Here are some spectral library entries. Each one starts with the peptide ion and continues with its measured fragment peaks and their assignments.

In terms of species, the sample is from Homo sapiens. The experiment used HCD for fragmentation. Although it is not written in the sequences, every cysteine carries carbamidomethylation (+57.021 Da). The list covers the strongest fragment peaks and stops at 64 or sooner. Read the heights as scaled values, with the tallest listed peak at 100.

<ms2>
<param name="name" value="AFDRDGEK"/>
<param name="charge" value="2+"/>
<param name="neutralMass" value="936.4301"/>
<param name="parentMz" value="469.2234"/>
<mass_to_charge>791.334 191.118 120.081 605.268 147.113 130.087 719.334 129.103 333.177 763.339 809.345 662.291 433.705 720.323 702.311 701.323 591.240 604.307 219.114 866.405 533.285 458.200 490.243 573.229 476.209 460.219 302.657 634.296 545.234 430.204 738.304 848.384 272.136 258.146 255.109 508.252 586.295 683.318 684.305 808.354 534.231 588.245 721.315 448.205 334.140 240.135 587.277 645.266 692.304 774.311 263.103 680.303 315.168 360.172 462.247 459.195 387.164 685.286 424.699 370.137 644.267 187.071 773.322 276.156</mass_to_charge>
<height>100.0 87.7 80.7 77.4 73.7 67.7 63.6 61.1 59.1 51.0 33.4 29.3 27.6 27.1 24.7 23.8 22.7 20.7 19.5 19.0 18.5 17.3 14.9 14.0 13.8 13.2 11.2 10.8 9.7 9.3 8.8 8.4 8.3 7.4 7.0 6.8 6.6 6.4 6.1 6.1 5.7 5.6 5.6 5.4 5.3 5.1 5.1 4.9 4.5 4.4 4.4 4.4 4.3 4.3 4.1 4.0 4.0 3.9 3.9 3.8 2.8 2.1 2.1 2.1</height>
<ion>"b7" "a2" "imm. F" "b5" "y1" "y1-NH3" "y6" "y1-H2O" "y3" "a7" "" "b6" "y7 2+" "" "y6-NH3" "y6-H2O" "" "y5" "b2" "y7" "" "int. RDGE" "b4" "" "" "prec-H2O 2+" "y5 2+" "a6" "" "" "" "y7-H2O" "int. DR" "y2-H2O" "" "" "y5-H2O" "" "" "" "int. FDRD" "b5-NH3" "" "y4" "b3" "" "y5-NH3" "b6-NH3" "" "b7-NH3" "int. FD" "" "y3-H2O" "y6 2+" "a4" "" "b7-H2O 2+" "" "y7-H2O 2+" "" "" "int. GE" "b7-H2O" "y2"</ion>
</ms2>
Conf.: very high, 99%

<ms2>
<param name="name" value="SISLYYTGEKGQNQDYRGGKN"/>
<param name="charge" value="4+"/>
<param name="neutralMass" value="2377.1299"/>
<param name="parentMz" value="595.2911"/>
<mass_to_charge>173.128 136.076 201.123 826.393 129.102 299.139 137.116 907.923 817.879 989.456 694.363 364.732 133.061 357.068 775.868 899.413 128.107 619.853 182.081 364.186 347.685 760.364 270.145 1236.583 677.337 767.357 120.081 288.156 980.943 682.833 809.379 110.071 355.068 249.159 327.134 923.935 658.332 203.103 869.014 659.973 674.326 755.387 562.310 165.054 319.166 841.904 181.139 769.379 654.303 226.119 808.883 551.266 706.861 923.435 240.134 1219.552 890.411 589.020 237.124 102.055 119.049 1237.571 277.156 605.621</mass_to_charge>
<height>100.0 43.3 24.4 13.4 13.1 12.1 8.9 6.7 6.2 6.0 5.8 5.5 5.3 5.1 5.1 5.0 5.0 5.0 4.2 4.2 3.9 3.7 3.6 3.5 3.5 3.5 3.5 3.5 3.4 3.4 3.3 3.2 3.1 3.0 2.6 2.6 2.4 2.2 2.2 2.2 2.2 2.2 2.1 2.1 2.1 2.1 1.9 1.9 1.9 1.9 1.9 1.9 1.9 1.8 1.8 1.8 1.7 1.7 1.7 1.6 1.6 1.6 1.6 1.6</height>
<ion>"a2" "imm. Y" "b2" "y15 2+" "" "int. YY-CO" "" "y16 2+" "y15-NH3 2+" "y17 2+" "y6" "" "y1" "" "y14 2+" "y16-NH3 2+" "" "" "" "int. SLY" "y6 2+" "" "b3-H2O" "y11" "y6-NH3" "y14-NH3 2+" "" "b3" "y17-NH3 2+" "y12 2+" "" "" "" "int. LY-CO" "int. YY" "" "" "" "" "y17 3+" "y12-NH3 2+" "" "" "" "" "" "" "" "" "" "" "y15 3+" "" "" "" "y11-NH3" "" "" "" "imm. E" "" "" "int. LY" "y16 3+"</ion>
</ms2>
Conf.: very high, 99%